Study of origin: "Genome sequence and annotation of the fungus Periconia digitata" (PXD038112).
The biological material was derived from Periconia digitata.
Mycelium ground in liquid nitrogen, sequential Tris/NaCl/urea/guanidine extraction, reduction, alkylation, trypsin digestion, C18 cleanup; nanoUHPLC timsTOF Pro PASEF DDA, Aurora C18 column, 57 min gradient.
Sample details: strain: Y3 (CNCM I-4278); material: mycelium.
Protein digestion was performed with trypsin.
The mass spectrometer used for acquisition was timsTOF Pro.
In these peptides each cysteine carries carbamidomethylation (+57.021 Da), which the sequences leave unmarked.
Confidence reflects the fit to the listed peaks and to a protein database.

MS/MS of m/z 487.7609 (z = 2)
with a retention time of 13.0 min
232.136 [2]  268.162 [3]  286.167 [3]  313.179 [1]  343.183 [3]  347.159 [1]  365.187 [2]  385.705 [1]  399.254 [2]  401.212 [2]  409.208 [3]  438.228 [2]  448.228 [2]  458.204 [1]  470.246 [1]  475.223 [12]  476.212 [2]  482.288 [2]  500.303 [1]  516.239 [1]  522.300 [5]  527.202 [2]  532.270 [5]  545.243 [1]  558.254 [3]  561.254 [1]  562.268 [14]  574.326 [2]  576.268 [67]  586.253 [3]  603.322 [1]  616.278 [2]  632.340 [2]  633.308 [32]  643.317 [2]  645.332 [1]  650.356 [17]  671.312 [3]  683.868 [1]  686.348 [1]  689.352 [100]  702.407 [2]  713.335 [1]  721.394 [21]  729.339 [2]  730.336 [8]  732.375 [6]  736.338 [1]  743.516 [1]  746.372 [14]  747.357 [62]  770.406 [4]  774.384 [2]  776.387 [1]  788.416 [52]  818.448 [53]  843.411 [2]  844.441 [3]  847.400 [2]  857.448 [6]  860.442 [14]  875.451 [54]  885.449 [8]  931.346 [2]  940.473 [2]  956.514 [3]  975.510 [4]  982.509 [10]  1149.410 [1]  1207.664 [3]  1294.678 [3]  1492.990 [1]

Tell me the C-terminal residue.
It is arginine (R).

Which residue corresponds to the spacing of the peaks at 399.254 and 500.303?
The interval measures 101.049 and matches threonine (T), residue mass 101.048.

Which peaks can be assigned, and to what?
232.136 = y2 | 475.223 = y4 | 576.268 = y5 | 689.352 = y6 | 788.416 = y7 | 875.451 = y8 | 438.228 = y8++ | 399.254 = b4 | 500.303 = b5 | 558.254 = y5-H2O | 770.406 = y7-H2O | 385.705 = y7-H2O++ | 857.448 = y8-H2O | 268.162 = b3-H2O | 482.288 = b5-H2O

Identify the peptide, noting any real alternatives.
VSVLTQDGR [confident]
Likely interfering peptide: EDVANCLR (2+, m/z 488.72): 448.228 = y3 | 562.268 = y4 | 633.308 = y5 | 732.375 = y6 | 847.400 = y7